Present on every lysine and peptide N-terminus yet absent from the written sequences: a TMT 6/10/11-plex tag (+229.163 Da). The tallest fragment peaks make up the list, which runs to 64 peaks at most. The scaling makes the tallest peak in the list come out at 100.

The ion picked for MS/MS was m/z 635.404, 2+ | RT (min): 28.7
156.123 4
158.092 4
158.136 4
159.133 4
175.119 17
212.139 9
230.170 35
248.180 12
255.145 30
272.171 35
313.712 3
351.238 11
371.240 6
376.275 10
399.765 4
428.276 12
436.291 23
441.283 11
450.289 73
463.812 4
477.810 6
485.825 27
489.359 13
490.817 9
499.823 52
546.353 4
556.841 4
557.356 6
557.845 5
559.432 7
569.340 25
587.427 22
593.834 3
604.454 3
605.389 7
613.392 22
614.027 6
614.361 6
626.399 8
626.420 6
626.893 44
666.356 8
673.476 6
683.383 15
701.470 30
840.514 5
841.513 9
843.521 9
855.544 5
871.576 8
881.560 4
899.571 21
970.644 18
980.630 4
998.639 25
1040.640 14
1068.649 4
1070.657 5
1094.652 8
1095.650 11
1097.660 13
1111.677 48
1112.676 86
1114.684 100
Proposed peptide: KNPTVPR (very high, 98%)
PTMs: only the fixed ones
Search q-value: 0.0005
Precursor neutral mass: 1268.793 Da
Order taken from the database: P3-T4
Peak labels:
156.123 4 n/a
158.092 4 y1-17
158.136 4 n/a
159.133 4 n/a
175.119 17 y1
212.139 9 n/a
230.170 35 cleaved tag
248.180 12 n/a
255.145 30 y2-17
272.171 35 y2
313.712 3 n/a
351.238 11 n/a
371.240 6 y3
376.275 10 n/a
399.765 4 n/a
428.276 12 n/a
436.291 23 n/a
441.283 11 b4-18(2+)
450.289 73 b4(2+)
463.812 4 n/a
477.810 6 n/a
485.825 27 n/a
489.359 13 n/a
490.817 9 b5-18(2+)
499.823 52 b5(2+)
546.353 4 n/a
556.841 4 n/a
557.356 6 n/a
557.845 5 n/a
559.432 7 a1
569.340 25 y5
587.427 22 b1
593.834 3 n/a
604.454 3 n/a
605.389 7 n/a
613.392 22 n/a
614.027 6 n/a
614.361 6 n/a
626.399 8 parent-18(2+)
626.420 6 n/a
626.893 44 parent-17(2+)
666.356 8 y6-17
673.476 6 a2
683.383 15 y6
701.470 30 b2
840.514 5 n/a
841.513 9 n/a
843.521 9 n/a
855.544 5 n/a
871.576 8 a4
881.560 4 b4-18
899.571 21 b4
970.644 18 a5
980.630 4 b5-18
998.639 25 b5
1040.640 14 n/a
1068.649 4 n/a
1070.657 5 n/a
1094.652 8 n/a
1095.650 11 n/a
1097.660 13 n/a
1111.677 48 n/a
1112.676 86 n/a
1114.684 100 n/a

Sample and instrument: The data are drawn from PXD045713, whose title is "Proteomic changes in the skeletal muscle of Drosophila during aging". Sample species: Drosophila melanogaster. Conditions of this sample: run type: fraction series; strain: w1118; material: thorax (skeletal muscle), male; mixed conditions: age 1 week and 8 weeks; fraction: 1. Proteolytic enzyme: trypsin. MS2 spectra: HCD, acquired on Orbitrap Fusion.